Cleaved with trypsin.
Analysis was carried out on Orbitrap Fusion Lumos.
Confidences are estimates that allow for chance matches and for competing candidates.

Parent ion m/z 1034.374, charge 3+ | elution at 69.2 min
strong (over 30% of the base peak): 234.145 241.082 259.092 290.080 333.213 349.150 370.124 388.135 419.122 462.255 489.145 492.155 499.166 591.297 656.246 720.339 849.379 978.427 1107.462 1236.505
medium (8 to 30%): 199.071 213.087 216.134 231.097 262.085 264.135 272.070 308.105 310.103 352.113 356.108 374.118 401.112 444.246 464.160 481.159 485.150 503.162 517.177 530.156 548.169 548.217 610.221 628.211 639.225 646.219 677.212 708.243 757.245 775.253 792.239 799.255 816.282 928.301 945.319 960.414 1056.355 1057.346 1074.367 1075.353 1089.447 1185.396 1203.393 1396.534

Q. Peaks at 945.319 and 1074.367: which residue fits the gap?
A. The gap comes to 129.048. The residue that fits is glutamate (E), residue mass 129.043.

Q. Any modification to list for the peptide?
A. Yes - carbamidomethylation on C4, carbamidomethylation on C6 and carbamidomethylation on C14.

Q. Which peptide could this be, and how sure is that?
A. QYGC[Carbamidomethyl]FC[Carbamidomethyl]EEEEDEEC[Carbamidomethyl]EEEEEEEVSK 0.99

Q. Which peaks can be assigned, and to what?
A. 234.145 y2 +SK | 333.213 y3 +V | 462.255 y4 +E | 591.297 y5 +E | 720.339 y6 +E | 849.379 y7 +E | 978.427 y8 +E | 1107.462 y9 +E | 1236.505 y10 +E | 1396.534 y11 +C[Carbamidomethyl] | 349.150 b3 +QYG | 656.246 b5 +C[Carbamidomethyl]F | 816.282 b6 +C[Carbamidomethyl] | 945.319 b7 +E | 1074.367 b8 +E | 1203.393 b9 +E | 216.134 y2-18 | 444.246 y4-18 | 960.414 y8-18 | 1089.447 y9-18 | 492.155 b4-17 | 639.225 b5-17 | 799.255 b6-17 | 928.301 b7-17 | 1056.355 b8-18 | 1057.346 b8-17 | 1185.396 b9-18 | 264.135 a2 | 231.097 EE-28 internal | 241.082 EE-18 internal | 259.092 EE internal | 262.085 C[Carbamidomethyl]E-28 internal | 272.070 C[Carbamidomethyl]E-18 internal | 290.080 C[Carbamidomethyl]E internal | 308.105 C[Carbamidomethyl]F internal | 356.108 EED-18 internal | 370.124 EEE-18 internal | 374.118 EED internal | 388.135 EEE internal | 401.112 C[Carbamidomethyl]EE-18 internal | 419.122 C[Carbamidomethyl]EE internal | 503.162 EEED internal | 517.177 EEEE internal

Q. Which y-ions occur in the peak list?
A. y2, y3, y4, y5, y6, y7, y8, y9, y10 and y11.

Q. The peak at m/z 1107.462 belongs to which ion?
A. m/z 1107.462 is due to y9, that is, the last 9 residues (EEEEEEVSK), charge 1+.